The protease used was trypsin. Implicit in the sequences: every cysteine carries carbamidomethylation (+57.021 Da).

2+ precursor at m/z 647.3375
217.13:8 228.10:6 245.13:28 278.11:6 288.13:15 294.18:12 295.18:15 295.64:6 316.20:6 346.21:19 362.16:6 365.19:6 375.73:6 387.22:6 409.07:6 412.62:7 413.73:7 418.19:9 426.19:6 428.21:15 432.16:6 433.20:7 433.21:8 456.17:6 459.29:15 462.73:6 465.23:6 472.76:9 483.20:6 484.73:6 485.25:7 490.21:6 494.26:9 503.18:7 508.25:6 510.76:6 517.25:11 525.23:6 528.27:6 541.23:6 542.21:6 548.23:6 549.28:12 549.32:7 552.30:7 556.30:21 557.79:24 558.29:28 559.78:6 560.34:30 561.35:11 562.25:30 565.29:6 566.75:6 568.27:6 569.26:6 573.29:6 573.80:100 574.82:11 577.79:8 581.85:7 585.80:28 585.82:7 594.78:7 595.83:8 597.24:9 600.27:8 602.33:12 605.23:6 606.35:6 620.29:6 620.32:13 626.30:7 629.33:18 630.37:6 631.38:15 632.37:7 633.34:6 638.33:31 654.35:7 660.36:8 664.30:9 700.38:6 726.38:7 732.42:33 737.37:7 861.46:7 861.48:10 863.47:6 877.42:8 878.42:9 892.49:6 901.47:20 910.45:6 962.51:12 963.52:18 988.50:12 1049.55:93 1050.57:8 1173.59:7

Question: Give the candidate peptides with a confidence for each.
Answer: FPSTETATLAQK (firm)

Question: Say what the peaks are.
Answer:
573.80: y11++
1049.55: y10
732.42: y7
638.33: precursor-H2O++
560.34: y5
562.25: b5
245.13: b2
346.21: y3
631.38: y6
459.29: y4
962.51: y9
472.76: y9-H2O++
433.21: b4
861.46: y8
565.29: y11-NH3++
387.22: TATL internal

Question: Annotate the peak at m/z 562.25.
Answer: m/z 562.25 is labelled b5, which refers to the first 5 residues (FPSTE), charge 1+.